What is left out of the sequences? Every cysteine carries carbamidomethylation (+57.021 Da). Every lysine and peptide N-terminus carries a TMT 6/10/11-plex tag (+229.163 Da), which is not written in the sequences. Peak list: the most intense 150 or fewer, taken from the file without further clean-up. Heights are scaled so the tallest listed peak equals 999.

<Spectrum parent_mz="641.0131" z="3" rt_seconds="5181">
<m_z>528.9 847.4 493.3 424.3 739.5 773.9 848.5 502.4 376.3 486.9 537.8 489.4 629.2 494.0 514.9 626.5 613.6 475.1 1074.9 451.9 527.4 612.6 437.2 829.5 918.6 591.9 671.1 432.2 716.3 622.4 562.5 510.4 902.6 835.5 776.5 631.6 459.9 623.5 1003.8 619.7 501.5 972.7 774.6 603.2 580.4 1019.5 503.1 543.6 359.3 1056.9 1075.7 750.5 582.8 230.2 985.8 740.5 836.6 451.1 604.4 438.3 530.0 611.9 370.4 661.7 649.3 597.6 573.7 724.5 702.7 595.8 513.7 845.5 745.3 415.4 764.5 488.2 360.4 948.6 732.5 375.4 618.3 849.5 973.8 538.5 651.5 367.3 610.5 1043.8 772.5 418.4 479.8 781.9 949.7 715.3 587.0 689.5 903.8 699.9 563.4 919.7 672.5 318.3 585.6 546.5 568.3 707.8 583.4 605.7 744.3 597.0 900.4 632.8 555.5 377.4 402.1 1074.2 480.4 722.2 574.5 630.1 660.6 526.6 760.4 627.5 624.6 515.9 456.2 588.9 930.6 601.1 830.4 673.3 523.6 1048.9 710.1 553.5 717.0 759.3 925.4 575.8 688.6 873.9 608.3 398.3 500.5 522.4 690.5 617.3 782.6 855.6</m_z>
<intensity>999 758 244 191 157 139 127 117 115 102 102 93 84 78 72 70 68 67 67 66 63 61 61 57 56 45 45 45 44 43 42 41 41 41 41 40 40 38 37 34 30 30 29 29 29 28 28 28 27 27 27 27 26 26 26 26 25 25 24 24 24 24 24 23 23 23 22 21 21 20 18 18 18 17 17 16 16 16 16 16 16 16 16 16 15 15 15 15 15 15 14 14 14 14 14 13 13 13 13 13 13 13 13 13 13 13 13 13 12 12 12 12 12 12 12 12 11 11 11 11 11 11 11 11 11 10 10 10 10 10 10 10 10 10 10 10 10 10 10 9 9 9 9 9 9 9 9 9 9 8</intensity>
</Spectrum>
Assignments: y_3 432.2, y_4 489.4, y_5 649.3, y_6 750.5, y_7 847.4, y_7^2 424.3, y_8 918.6, y_8^2 459.9, y_9 1019.5, y_10^2 591.9, b_3 527.4, b_4 626.5, b_5 739.5, b_6 902.6, b_7 1003.8, b_7^2 502.4, b_8^2 537.8, b_7-H2O^2 493.3, b_8-H2O^2 528.9, b_4 M+1 627.5, b_5 M+1 740.5, y_7 M+1 848.5, b_6 M+1 903.8, y_8 M+1 919.7
Call: LLAVLYTAPTCGPCR, probability 99%
PTMs: only the fixed ones; Mass error: +0.5 ppm; Intensity explained: 52%; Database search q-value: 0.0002; Precursor neutral mass: 1920.017 Da

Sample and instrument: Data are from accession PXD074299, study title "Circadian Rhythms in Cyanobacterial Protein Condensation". The biological source of the sample is Synechococcus elongatus PCC 7942 = FACHB-805. The study asks how the circadian clock controls glycogen metabolism in the cyanobacterium Synechococcus elongatus PCC 7942, focusing on rhythmic condensation of glycogen synthase GlgA. Cells collected at dawn and dusk were separated into insoluble pellet and soluble supernatant fractions, and their proteomes were compared by TMT-labelled quantitative proteomics. The sample: strain: PCC 7942; time: dusk; extract: insoluble pellet fraction. Proteolytic enzyme: trypsin. The spectra come from Orbitrap Fusion Lumos, and fragmentation was by CID. Fragment m/z values are accurate only to about 0.5.